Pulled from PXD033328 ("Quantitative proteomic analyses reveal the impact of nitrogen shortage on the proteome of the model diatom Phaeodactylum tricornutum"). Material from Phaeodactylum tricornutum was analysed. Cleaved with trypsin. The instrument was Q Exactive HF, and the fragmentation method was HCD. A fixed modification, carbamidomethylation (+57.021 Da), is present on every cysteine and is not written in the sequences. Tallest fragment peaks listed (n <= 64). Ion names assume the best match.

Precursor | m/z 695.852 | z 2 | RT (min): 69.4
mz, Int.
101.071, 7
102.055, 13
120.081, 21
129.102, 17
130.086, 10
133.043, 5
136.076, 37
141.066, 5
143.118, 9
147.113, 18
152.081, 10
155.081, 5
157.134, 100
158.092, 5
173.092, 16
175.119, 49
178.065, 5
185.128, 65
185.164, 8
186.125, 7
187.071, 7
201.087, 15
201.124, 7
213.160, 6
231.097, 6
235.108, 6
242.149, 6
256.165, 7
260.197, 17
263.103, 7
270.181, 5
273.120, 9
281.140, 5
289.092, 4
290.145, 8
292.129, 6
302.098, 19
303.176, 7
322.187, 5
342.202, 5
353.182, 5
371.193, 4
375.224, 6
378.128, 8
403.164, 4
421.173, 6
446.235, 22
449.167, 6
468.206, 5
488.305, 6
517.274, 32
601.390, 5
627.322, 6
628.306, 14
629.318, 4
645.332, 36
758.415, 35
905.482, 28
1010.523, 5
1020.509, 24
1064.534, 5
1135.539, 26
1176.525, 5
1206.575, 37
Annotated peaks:
y1 +R 175.119
y2 +D 290.145
y4 +GV 446.235
y5 +A 517.274
y6 +Q 645.332
y7 +L 758.415
y8 +F 905.482
y9 +D 1020.509
y10 +D 1135.539
y11 +A 1206.575
b2 +AL 185.128
b3 +A 256.165
b4 +D 371.193
y1-NH3 158.092
y2-NH3 273.120
y6-H2O 627.322
y6-NH3 628.306
b4-H2O 353.182
b5-H2O 468.206
a2 157.134
int(AD) 187.071
int(DF-CO) 235.108
int(LQ) 242.149
int(DF) 263.103
int(ADD) 302.098
int(DDF) 378.128
int(ADDF) 449.167
Q immonium 101.071
F immonium 120.081
Rank 1: ALADDFLQAGVDR (99%)
PTMs: none | Elemental formula: C60H95N17O21 | Calculated monoisotopic mass: 1389.6888 Da | Intensity explained: 67% | Backbone bonds with an ion: 10 of 12 | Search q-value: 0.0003 | Taxon: Phaeodactylum tricornutum | Observed mass: 1389.689 Da